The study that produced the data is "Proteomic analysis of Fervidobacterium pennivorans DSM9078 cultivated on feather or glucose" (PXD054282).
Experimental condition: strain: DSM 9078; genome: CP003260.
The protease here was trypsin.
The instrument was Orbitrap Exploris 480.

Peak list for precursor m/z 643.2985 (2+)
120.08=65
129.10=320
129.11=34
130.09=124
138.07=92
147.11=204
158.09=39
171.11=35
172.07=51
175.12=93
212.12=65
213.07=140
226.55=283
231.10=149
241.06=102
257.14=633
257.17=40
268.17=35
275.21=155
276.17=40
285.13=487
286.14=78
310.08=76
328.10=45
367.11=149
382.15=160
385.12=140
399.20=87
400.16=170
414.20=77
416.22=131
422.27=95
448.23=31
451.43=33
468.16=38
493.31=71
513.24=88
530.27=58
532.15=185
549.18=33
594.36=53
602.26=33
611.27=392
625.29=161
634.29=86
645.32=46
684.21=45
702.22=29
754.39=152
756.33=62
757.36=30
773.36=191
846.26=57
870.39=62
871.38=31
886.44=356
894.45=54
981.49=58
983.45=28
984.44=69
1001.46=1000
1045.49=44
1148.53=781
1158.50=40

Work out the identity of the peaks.
120.08 -> F immonium; 129.11 -> R immonium; 158.09 -> y1-NH3; 175.12 -> y1; 257.14 -> a2; 285.13 -> b2; 382.15 -> b3-H2O; 399.20 -> y4-NH3; 400.16 -> b3; 416.22 -> y4; 513.24 -> b4; 530.27 -> y5; 634.29 -> precursor-H2O++; 756.33 -> b6; 773.36 -> y7; 870.39 -> b7; 886.44 -> y8; 983.45 -> y9-H2O; 984.44 -> y9-NH3; 1001.46 -> y9; 1148.53 -> y10

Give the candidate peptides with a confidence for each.
HFDLENNPSGR
Probability: 0.99

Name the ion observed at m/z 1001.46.
mz=1001.46; ion=y9; description=the last 9 residues (DLENNPSGR), charge 1+

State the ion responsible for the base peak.
For m/z 1001.46, the assignment is y9: the last 9 residues (DLENNPSGR), charge 1+.

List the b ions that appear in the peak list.
b2, b3, b4, b6 and b7.